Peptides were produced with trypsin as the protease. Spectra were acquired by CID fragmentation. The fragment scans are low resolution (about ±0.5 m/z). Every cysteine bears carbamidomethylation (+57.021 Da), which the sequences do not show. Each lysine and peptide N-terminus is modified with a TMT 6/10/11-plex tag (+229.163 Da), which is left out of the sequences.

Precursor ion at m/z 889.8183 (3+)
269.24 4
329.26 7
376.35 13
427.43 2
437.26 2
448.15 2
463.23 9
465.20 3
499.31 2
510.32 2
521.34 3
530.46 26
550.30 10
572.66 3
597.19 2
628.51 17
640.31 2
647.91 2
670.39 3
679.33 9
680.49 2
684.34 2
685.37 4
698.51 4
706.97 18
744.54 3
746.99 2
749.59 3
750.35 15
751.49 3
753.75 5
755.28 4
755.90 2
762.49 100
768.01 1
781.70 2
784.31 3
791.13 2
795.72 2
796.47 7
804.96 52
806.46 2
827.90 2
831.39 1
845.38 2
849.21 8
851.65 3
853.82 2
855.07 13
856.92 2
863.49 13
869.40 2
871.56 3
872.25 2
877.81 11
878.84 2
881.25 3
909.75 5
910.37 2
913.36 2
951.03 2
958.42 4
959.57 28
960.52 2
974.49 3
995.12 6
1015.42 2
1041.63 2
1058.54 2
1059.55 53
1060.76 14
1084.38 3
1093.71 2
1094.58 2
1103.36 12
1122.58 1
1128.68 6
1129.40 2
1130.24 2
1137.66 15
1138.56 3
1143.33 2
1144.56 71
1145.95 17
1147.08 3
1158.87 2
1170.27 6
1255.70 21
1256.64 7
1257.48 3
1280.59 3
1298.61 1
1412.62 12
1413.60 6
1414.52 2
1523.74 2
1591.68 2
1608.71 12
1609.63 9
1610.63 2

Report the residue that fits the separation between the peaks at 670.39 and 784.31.
The interval measures 113.92 and matches asparagine (N), residue mass 114.04.

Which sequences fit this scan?
1. VPPFNSSGEPGNPVPLVAESSK - 99%

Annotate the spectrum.
376.35 y1 | 463.23 y2 | 550.30 y3 | 679.33 y4 | 750.35 y5 | 1059.55 y8 | 530.46 y8(2+) | 1255.70 y10 | 628.51 y10(2+) | 685.37 y11(2+) | 1523.74 y13 | 762.49 y13(2+) | 1170.27 y21(2+) | 329.26 b1 | 670.39 b4 | 784.31 b5 | 871.56 b6 | 958.42 b7 | 1015.42 b8 | 1144.56 b9 | 1298.61 b11 | 1412.62 b12 | 706.97 b12(2+) | 755.28 b13(2+) | 1608.71 b14 | 804.96 b14(2+) | 959.57 b17(2+) | 995.12 b18(2+) | 1103.36 b20(2+) | 1280.59 b11-H2O | 1137.66 b21-H2O(2+) | 680.49 y4 M+1 | 751.49 y5 M+1 | 1256.64 y10 M+1 | 1413.60 b12 M+1 | 1609.63 b14 M+1

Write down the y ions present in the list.
y1, y2, y3, y4, y5, y8, y10, y11, y13 and y21.

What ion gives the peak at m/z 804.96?
The signal at m/z 804.96 corresponds to b14(2+), namely the first 14 residues (VPPFNSSGEPGNPV), charge 2+.